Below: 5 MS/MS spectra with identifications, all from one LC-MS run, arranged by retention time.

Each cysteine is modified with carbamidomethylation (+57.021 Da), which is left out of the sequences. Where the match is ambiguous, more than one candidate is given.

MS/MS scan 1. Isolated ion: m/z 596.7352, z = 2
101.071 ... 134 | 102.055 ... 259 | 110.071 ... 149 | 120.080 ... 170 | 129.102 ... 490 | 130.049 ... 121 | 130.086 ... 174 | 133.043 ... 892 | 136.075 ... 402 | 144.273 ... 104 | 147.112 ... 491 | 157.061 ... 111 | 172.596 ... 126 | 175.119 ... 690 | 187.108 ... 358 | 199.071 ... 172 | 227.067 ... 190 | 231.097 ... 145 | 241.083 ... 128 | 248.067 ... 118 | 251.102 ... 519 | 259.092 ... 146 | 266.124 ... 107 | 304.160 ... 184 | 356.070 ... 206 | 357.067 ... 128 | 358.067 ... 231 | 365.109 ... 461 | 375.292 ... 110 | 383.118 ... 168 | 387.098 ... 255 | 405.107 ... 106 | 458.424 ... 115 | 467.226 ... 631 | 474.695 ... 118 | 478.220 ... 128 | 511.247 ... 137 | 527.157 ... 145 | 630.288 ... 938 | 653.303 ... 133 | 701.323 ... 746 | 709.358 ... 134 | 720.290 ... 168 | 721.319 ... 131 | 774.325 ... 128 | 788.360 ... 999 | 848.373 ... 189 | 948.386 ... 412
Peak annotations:
y6 788.360
y4 630.288
immonium C(cam) 133.043
y5 701.323
y1 175.119
y3 467.226
y7 948.386
immonium Y 136.075
a1 102.055
b3-H2O 387.098
b2-H2O 227.067
y2 304.160
y7^2 474.695
b3 405.107
Putative peptide: EN[Deamidated]CSAYYER
Assignment confidence: 99%
PTMs: deamidation on N2
Precursor error: +4.7 ppm
Explained intensity: 51%
Bond coverage: 7 of 8
Source protein: Catechol O-methyltransferase domain-containing protein 1 (COMTD1, Q86VU5)
Measured neutral mass: 1191.456 Da

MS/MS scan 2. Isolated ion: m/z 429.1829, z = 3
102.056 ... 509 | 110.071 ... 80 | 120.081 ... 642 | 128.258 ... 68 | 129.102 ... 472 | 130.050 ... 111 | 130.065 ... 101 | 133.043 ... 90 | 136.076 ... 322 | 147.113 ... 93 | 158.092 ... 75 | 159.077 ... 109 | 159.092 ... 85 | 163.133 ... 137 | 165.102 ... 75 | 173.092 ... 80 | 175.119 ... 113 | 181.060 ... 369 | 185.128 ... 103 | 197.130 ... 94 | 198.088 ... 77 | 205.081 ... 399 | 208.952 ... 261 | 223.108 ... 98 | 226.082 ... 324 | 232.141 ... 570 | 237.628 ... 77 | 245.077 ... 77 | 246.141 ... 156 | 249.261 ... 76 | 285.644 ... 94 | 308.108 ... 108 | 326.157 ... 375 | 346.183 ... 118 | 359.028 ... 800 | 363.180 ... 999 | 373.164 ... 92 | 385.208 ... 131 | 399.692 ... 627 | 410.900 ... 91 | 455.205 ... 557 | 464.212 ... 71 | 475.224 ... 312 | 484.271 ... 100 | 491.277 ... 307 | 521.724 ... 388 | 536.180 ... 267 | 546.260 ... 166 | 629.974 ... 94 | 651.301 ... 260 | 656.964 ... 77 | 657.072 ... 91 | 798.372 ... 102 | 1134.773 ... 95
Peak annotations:
y3 363.180
immonium F 120.081
y6^2 399.692
y2 232.141
y7-H2O^2 455.205
a1 102.056
y8^2 521.724
y5^2 326.157
b2-H2O 226.082
y4 491.277
y5 651.301
y4^2 246.141
y1 175.119
int(FC) 308.108
y6 798.372
immonium C(cam) 133.043
y4-NH3^2 237.628
int(DE) 245.077
y1-NH3 158.092
y7^2 464.212
Putative peptide: ENDEFCKMGR
Assignment confidence: 99%
PTMs: only the fixed ones
Precursor error: +3.2 ppm
Explained intensity: 53%
Bond coverage: 8 of 9
Source protein: Sorbitol dehydrogenase (SORD, Q00796)
Measured neutral mass: 1284.527 Da

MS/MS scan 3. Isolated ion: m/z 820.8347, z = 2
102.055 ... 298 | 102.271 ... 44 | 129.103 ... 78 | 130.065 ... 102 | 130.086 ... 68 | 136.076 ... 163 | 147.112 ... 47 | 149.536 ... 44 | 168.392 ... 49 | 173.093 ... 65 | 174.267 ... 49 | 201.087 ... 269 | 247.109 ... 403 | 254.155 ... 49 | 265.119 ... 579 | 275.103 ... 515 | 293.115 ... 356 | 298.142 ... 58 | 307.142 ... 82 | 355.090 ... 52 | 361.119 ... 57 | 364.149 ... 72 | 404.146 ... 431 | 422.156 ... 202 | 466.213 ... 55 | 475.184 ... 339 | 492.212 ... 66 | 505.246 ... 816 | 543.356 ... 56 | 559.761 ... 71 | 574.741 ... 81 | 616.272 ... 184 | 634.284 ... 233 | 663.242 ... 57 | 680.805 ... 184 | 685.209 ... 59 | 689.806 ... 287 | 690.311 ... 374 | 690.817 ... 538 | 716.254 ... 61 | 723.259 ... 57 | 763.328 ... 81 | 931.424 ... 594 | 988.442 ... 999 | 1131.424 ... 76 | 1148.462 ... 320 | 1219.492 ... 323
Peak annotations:
y9 988.442
y4 505.246
y8 931.424
a2 265.119
b2-H2O 275.103
b3-H2O 404.146
b2 293.115
b4-H2O 475.184
y11 1219.492
y10 1148.462
a1 102.055
int(Q[Deamidated]A) 201.087
y5 634.284
b3 422.156
y5-H2O 616.272
immonium Y 136.076
y2 307.142
y10^2 574.741
y6 763.328
y1-H2O 129.103
y10-NH3 1131.424
int(YQ[Deamidated]A) 364.149
y1-NH3 130.086
int(Q[Deamidated]A-CO) 173.093
int(PAE) 298.142
int(Q[Deamidated]AC) 361.119
y8^2 466.213
y1 147.112
Putative peptide: EYQ[Deamidated]ACGPAEEPTCK
Assignment confidence: 99%
PTMs: deamidation on Q3
Precursor error: +3.3 ppm
Explained intensity: 74%
Bond coverage: 10 of 13
Source protein: Mucin-2 (MUC2, Q02817)
Measured neutral mass: 1639.655 Da

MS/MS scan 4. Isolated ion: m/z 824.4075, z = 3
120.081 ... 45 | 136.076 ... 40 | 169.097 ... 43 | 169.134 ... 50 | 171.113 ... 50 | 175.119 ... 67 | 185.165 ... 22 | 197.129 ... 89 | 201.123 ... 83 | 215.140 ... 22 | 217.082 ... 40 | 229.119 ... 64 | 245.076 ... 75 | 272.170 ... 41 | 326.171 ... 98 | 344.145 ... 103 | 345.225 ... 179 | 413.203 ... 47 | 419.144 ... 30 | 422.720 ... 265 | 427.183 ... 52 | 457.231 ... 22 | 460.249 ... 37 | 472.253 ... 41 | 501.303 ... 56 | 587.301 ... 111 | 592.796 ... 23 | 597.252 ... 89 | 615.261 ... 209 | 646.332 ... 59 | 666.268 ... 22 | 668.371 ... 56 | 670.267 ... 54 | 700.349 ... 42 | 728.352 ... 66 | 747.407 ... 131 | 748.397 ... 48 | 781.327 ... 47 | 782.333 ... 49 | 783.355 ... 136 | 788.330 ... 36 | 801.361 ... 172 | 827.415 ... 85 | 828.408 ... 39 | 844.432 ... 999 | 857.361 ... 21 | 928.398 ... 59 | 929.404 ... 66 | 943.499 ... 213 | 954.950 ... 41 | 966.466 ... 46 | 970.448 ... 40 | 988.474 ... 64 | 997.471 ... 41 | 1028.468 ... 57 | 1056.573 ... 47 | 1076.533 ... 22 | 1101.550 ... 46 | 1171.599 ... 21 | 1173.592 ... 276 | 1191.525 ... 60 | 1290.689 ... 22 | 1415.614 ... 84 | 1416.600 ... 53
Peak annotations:
y7 844.432
y7^2 422.720
y8 943.499
int(PVESSD) 615.261
y3 345.225
b8 801.361
b8-H2O 783.355
b3 344.145
int(PVE) 326.171
int(PV) 197.129
y7-NH3 827.415
b14 1415.614
a2 201.123
int(EN[Deamidated]) 245.076
y1 175.119
b2 229.119
y5 646.332
b7-H2O 670.267
int(GI) 171.113
int(PV-CO) 169.134
y9 1056.573
int(PVES) 413.203
y8^2 472.253
b10 997.471
int(ES) 217.082
y4 460.249
int(TI) 215.140
y10 1171.599
Putative peptide: VEN[Deamidated]GEGTIPVESSDIVPTWDGIR
Assignment confidence: 99%
PTMs: deamidation on N3
Precursor error: +5.8 ppm
Explained intensity: 63%
Bond coverage: 12 of 22
Source protein: Double-stranded RNA-specific adenosine deaminase (ADAR, P55265)
Measured neutral mass: 2470.201 Da

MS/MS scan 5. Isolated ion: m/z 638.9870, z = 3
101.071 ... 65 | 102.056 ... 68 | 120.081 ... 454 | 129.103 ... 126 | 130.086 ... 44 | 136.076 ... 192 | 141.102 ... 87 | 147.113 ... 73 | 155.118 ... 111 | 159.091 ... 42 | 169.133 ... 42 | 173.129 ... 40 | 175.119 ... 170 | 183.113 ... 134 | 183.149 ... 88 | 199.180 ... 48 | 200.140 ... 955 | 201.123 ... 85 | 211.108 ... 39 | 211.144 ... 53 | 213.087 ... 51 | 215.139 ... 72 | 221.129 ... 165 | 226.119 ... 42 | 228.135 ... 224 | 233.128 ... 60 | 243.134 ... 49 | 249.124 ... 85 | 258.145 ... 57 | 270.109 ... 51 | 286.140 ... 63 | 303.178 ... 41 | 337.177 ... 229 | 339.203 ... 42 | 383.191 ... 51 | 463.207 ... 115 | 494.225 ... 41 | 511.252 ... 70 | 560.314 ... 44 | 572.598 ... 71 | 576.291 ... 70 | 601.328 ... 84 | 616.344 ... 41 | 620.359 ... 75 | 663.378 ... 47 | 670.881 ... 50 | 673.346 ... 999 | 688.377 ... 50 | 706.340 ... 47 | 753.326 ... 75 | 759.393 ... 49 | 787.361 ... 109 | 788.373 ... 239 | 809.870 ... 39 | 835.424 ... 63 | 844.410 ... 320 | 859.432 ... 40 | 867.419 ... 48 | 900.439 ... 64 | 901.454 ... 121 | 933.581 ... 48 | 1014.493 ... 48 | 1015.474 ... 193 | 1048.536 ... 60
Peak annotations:
y5 673.346
a2 200.140
immonium F 120.081
y14^2 844.410
y6 788.373
y5^2 337.177
b2 228.135
y1 175.119
y7 901.454
y3 463.207
y13-NH3^2 787.361
int(IP-CO) 183.149
y4 576.291
int(PN[Deamidated]GLQ) 511.252
immonium E 102.056
immonium Q 101.071
int(N[Deamidated]GL) 286.140
y8 1048.536
int(IP) 211.144
int(PN[Deamidated]) 213.087
int(PN[Deamidated]G) 270.109
int(IPN[Deamidated]G) 383.191
b9 1014.493
b8 867.419
y2 303.178
b2-NH3 211.108
Putative peptide: NIPN[Deamidated]GLQEFLDPLCQR
Assignment confidence: 90%
Competing matches: NIPNGLQ[Deamidated]EFLDPLCQR - 10%
Positional isomers that this scan does not fully resolve.
PTMs: deamidation on N4
Precursor error: +4.5 ppm
Explained intensity: 64%
Bond coverage: 9 of 15
Source protein: Afadin (AFDN, P55196)
Measured neutral mass: 1913.939 Da

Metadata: Origin (species): Homo sapiens. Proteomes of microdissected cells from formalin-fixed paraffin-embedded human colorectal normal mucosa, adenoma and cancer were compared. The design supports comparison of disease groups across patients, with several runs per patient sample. Sample details: material: colorectal tissue, microdissected cells (FFPE); clinical group: adenoma. Protease: trypsin. The peptide ions were fragmented by HCD.